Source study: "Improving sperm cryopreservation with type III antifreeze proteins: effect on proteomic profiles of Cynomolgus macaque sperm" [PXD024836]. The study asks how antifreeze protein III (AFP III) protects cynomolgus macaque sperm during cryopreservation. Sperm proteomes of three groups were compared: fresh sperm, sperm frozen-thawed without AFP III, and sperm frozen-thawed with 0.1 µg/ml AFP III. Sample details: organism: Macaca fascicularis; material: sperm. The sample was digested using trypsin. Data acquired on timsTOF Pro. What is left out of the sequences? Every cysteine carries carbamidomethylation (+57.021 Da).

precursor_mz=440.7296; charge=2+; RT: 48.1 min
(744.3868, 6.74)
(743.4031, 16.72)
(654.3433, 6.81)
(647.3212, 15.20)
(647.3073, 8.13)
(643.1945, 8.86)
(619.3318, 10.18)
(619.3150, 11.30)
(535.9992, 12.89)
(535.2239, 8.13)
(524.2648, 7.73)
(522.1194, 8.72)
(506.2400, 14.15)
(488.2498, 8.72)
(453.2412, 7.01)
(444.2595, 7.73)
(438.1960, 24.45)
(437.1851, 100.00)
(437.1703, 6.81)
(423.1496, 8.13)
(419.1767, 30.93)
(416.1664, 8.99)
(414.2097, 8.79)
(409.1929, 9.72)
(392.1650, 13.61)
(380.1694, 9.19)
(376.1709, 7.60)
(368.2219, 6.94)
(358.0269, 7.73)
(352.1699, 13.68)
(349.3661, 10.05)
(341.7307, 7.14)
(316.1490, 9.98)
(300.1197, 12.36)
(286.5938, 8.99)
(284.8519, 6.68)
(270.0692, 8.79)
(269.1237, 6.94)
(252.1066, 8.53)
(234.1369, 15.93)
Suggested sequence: HGGGAGPISK (near certain)
Modified residues: none | Formula: C37H61N13O12 | Calculated mass: 879.4563 Da | Precursor mass error: -13.2 ppm | Matched intensity: 40% | Bond coverage: 5 of 9 | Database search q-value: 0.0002 | Cleavage: one end was not made by the enzyme | Residues whose order the peaks leave open: G4-A5, P7-I8, S9-K10
Fragment assignments: b3 (252.1066), a5 (352.1699), b5 (380.1694), a6 (409.1929), b6-H2O (419.1767), b6 (437.1851), b8 (647.3212), y9 (743.4031)